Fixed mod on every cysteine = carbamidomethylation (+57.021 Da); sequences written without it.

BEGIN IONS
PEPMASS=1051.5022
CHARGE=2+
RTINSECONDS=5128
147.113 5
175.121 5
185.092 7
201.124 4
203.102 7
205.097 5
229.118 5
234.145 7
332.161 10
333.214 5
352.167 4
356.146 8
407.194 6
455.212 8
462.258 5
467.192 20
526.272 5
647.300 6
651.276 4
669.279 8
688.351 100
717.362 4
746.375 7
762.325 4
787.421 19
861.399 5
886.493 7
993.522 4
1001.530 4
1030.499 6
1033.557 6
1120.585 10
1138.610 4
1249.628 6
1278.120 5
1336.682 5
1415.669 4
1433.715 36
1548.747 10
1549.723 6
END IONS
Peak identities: 147.113 y1, 185.092 b2-H2O, 201.124 internal-EV-CO, 203.102 b2, 205.097 internal-FG, 229.118 internal-EV, 234.145 y2, 332.161 b3-H2O, 333.214 y3, 352.167 internal-FGF, 356.146 internal-PEE, 407.194 b4, 455.212 internal-VPEE, 462.258 y4, 467.192 internal-FGFD, 647.300 internal-PSESFV, 651.276 b6-H2O, 669.279 b6, 688.351 y6, 717.362 y13^2, 787.421 y7, 886.493 y8, 1033.557 y9, 1120.585 y10, 1249.628 y11, 1336.682 y12, 1433.715 y13, 1548.747 y14
Proposed sequence: TTFGFDPSESFVVPEEVSK (confident)
Modifications: none
Molecular formula: C96H140N20O33
Mass error: +0.3 ppm
Cleavages seen: 15 of 18
Source protein: transketolase (Esi_0198_0021, D8LHQ1)
Taxon: Ectocarpus siliculosus
Order taken from the database: F3-G4, P14-E15

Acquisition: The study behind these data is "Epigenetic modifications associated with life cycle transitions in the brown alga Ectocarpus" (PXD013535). The sample comes from Ectocarpus siliculosus. Conditions of this sample: strain: Ec32; material: histones from isolated nuclei; extract: acid-extracted histones, SDS-PAGE gel band, protease digest. Enzymatic digestion was performed using trypsin. Acquisition details: instrument Q Exactive HF-X, fragmentation HCD.